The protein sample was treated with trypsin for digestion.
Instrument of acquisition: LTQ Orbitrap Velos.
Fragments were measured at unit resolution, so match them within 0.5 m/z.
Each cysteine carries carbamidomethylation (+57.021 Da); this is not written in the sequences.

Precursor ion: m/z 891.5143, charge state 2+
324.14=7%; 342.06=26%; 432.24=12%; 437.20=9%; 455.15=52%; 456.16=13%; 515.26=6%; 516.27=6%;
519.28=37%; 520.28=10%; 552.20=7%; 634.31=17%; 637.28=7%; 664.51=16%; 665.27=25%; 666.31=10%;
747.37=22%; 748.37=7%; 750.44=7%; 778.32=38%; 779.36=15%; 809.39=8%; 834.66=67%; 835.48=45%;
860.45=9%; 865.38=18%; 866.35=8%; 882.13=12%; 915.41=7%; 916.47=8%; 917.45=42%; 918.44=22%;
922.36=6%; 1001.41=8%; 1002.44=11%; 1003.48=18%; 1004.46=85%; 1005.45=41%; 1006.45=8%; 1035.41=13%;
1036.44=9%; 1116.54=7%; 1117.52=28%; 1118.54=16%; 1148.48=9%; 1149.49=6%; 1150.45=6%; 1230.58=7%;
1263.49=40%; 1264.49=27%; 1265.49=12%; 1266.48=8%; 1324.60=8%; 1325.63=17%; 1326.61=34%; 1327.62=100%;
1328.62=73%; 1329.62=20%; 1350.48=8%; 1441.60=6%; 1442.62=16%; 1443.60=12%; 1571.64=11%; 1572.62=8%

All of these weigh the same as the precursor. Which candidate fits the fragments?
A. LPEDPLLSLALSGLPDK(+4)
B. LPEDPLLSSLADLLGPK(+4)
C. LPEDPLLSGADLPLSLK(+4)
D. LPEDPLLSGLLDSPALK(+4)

Answer D: LPEDPLLSGLLDSPALK(+4). Count the b and y ions that match: 14 for A, 14 for B, 16 for C and 24 for D.

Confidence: very strong
Identified fragments: 1327.62: y13 | 1004.46: y10 | 1328.62: y13 isotope | 834.66: y16++ | 455.15: b4 | 917.45: y9 | 1005.45: y10 isotope | 1263.49: b12 | 778.32: b7 | 519.28: y5 | 1117.52: y11 | 1264.49: b12 isotope | 665.27: b6 | 747.37: y7 | 918.44: y9 isotope | 865.38: b8 | 634.31: y6 | 664.51: y13++ | 1118.54: y11 isotope | 1442.62: y14 | 779.36: b7 isotope | 456.16: b4 isotope | 1035.41: b10 | 432.24: y4 | 1443.60: y14 isotope | 666.31: b6 isotope | 520.28: y5 isotope | 1036.44: b10 isotope | 860.45: y8 | 437.20: b4-H2O | 1148.48: b11 | 866.35: b8 isotope | 1350.48: b13 | 1230.58: y12 | 750.44: a7 | 552.20: b5 | 748.37: y7 isotope | 637.28: a6 | 922.36: b9 | 1149.49: b11 isotope